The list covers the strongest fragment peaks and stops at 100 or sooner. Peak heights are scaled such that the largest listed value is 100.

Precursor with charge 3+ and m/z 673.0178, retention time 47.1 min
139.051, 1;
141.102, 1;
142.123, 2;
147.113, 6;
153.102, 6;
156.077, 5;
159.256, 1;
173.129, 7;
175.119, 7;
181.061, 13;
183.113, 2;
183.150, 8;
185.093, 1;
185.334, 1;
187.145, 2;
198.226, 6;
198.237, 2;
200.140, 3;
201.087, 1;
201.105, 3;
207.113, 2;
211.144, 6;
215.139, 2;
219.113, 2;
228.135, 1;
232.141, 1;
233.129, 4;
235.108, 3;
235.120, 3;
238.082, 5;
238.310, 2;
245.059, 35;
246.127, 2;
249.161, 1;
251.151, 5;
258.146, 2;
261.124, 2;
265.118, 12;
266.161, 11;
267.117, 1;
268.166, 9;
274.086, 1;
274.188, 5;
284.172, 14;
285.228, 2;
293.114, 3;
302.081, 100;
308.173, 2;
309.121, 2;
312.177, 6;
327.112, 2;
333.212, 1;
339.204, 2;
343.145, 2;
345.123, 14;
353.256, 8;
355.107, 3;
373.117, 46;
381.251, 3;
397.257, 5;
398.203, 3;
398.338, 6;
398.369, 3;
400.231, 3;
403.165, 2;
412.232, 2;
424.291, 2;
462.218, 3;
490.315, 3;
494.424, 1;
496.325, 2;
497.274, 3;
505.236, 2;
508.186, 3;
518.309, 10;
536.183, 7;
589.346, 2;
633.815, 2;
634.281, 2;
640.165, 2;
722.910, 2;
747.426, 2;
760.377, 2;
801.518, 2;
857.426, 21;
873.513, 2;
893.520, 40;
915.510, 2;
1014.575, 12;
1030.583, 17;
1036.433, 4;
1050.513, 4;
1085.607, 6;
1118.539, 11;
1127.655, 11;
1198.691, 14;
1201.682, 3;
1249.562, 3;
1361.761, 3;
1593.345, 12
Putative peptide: M(ox)N(-nh3)GAYAPIGIHPSNVVIHK
Confidence in the match: 0.75
Annotated peaks: y1 at 147.113, y2 at 284.172, y3 at 397.257, y4 at 496.325, y8 at 893.520, y9 at 1030.583, b2 at 245.059, b3 at 302.081, b4 at 373.117, b5 at 536.183, y2-H2O at 266.161, b2-CH4SO at 181.061, b3-CH4SO at 238.082, b4-CH4SO at 309.121, b4-H2O at 355.107, a3 at 274.086, a4 at 345.123, a5 at 508.186, PI-CO internal at 183.150, PS internal at 185.093, AY-CO internal at 207.113, PI internal at 211.144, AY internal at 235.108, HP internal at 235.120, IH internal at 251.151, PIG internal at 268.166, GIH internal at 308.173, APIG internal at 339.204, PIGI internal at 381.251, PSNV internal at 398.203, PSNVV internal at 497.274, PIGIH internal at 518.309

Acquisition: Sampled organism(s): Schistosoma mansoni. Recorded for this sample: material: esophageal fragment; time: adult, 45 days after mouse infection. Protease used: trypsin.